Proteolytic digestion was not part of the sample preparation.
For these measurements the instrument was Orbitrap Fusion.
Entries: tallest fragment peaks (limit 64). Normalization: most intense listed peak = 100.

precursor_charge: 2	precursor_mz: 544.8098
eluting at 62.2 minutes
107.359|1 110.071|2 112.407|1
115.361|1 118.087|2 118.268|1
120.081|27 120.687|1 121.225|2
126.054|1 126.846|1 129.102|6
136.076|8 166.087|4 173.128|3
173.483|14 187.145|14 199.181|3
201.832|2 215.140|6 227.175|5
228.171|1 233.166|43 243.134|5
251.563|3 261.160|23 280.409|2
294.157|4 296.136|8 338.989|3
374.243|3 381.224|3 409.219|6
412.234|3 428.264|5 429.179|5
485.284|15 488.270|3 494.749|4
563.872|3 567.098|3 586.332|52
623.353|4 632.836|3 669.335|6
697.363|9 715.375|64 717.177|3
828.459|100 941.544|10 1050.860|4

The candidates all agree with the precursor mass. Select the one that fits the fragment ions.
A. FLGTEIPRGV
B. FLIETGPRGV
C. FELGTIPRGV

B fits best. Matched b and y ions by option: 5 for A, 9 for B and 3 for C.

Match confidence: 0.99
Matched peaks:
118.087 → y1
120.081 → imm(F)
199.181 → int. LI-CO
215.140 → int. IE-CO
227.175 → int. LI
233.166 → a2
243.134 → int. IE
261.160 → b2
374.243 → b3
412.234 → int. TGPR
428.264 → y4
485.284 → y5
586.332 → y6
697.363 → y7-H2O
715.375 → y7
828.459 → y8
941.544 → y9